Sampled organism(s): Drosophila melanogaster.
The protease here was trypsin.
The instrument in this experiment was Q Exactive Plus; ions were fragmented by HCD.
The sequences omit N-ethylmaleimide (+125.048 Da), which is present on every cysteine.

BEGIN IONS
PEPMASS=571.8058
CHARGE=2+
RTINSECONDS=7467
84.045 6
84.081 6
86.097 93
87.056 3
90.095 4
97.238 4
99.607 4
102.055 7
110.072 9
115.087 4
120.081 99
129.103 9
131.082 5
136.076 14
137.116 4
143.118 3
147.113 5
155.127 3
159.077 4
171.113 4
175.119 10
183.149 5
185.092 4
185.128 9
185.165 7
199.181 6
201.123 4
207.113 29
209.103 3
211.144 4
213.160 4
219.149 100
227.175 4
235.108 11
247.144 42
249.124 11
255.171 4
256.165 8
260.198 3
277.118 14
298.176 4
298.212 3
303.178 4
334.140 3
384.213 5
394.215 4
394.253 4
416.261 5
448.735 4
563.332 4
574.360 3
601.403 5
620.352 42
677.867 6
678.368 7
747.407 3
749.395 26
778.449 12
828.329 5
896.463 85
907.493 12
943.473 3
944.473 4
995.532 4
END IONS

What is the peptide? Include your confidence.
* FVFEGFLQR [near certain, 99%]

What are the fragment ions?
84.045 = immonium E-H2O; 86.097 = immonium L/I; 102.055 = immonium E; 120.081 = immonium F; 175.119 = y1; 219.149 = a2; 247.144 = b2; 249.124 = int. FE-CO; 277.118 = int. FE; 303.178 = y2; 334.140 = int. FEG; 394.215 = b3; 416.261 = y3; 448.735 = y7²⁺; 563.332 = y4; 620.352 = y5; 749.395 = y6; 896.463 = y7; 995.532 = y8